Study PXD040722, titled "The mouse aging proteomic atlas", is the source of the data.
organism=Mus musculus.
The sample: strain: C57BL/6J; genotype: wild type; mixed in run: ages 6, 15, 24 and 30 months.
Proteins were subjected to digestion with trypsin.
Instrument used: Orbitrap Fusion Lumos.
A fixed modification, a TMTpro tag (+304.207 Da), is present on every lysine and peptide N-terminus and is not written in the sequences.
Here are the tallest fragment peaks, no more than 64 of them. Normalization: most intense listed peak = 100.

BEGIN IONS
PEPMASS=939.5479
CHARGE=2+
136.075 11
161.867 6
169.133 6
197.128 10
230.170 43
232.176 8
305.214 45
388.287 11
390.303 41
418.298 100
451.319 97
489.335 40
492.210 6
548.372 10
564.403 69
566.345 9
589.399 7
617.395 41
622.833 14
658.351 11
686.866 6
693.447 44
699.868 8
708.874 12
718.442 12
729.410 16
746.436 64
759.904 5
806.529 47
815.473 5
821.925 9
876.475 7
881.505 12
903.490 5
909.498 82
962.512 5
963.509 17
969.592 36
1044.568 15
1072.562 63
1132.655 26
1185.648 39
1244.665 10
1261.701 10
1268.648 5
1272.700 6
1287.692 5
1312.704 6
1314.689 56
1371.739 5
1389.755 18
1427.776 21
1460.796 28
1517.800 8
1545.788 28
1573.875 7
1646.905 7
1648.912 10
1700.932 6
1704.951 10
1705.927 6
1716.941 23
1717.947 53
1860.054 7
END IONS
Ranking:
#1 IAQEYYLELK, 99%
Elemental formula: C76[13C]14H142N14[15N]4O24 | Theoretical neutral mass: 1877.0795 Da | Precursor mass error: +0.9 ppm | Share of listed intensity explained: 73% | Bond coverage: 9 of 9 | Source protein: NADH dehydrogenase [ubiquinone] 1 alpha subcomplex assembly factor 4 (Ndufaf4, Q9D1H6) | Taxon: Mus musculus | Observed mass: 1877.081 Da | Stretches of unproven order: none
Peak labels:
y1+: 451.319
y2+: 564.403
y3+: 693.447
y4+: 806.529
y5+: 969.592
y6+: 1132.655
y7+: 1261.701
y8+: 1389.755
y9+: 1460.796
b1+: 418.298
b2+: 489.335
b3+: 617.395
b4+: 746.436
b5+: 909.498
b6+: 1072.562
b7+: 1185.648
b8+: 1314.689
b9+: 1427.776
y7-NH3+: 1244.665
y8-H2O+: 1371.739
y8-NH3++: 686.866
b4-NH3+: 729.410
a1+: 390.303
a3+: 589.399
a4+: 718.442
a5+: 881.505
a6+: 1044.568
internal-AQEY: 492.210
immonium Y: 136.075
tag ion: 305.214